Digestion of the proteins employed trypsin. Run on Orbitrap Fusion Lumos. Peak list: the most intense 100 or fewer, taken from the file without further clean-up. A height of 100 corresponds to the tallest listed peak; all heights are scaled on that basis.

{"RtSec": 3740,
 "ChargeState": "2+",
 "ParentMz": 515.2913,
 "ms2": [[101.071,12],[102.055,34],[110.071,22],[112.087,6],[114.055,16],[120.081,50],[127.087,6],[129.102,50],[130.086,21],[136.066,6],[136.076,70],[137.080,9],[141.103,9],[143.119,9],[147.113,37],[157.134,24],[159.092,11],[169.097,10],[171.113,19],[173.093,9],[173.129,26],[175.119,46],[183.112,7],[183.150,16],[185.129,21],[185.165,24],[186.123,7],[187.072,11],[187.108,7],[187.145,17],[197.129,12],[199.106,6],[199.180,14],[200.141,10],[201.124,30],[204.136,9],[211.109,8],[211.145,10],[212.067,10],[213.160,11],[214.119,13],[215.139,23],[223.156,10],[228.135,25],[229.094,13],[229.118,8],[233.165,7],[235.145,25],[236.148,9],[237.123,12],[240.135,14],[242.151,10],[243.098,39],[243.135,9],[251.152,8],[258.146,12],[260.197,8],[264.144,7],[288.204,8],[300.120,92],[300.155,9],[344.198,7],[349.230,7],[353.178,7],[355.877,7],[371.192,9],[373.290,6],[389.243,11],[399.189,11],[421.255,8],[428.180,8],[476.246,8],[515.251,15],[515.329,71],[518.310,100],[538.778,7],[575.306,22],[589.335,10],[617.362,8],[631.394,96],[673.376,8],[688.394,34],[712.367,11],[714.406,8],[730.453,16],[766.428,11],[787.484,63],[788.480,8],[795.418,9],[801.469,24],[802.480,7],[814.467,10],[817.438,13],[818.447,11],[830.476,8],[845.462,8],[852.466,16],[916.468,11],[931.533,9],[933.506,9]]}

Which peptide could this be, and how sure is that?
[Acetyl]-AEGVLPFVR
Estimated confidence: near certain
Alternative assignments: none in contention

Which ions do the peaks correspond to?
imm E 102.06; imm R-NH3 112.09; b(1) 114.06; imm F 120.08; y(1) 175.12; b(2) 243.10; b(3) 300.12; internal PFV 344.20; a(4) 371.19; b(4) 399.19; y(3) 421.26; y(4) 518.31; y(5) 631.39; y(7) 787.48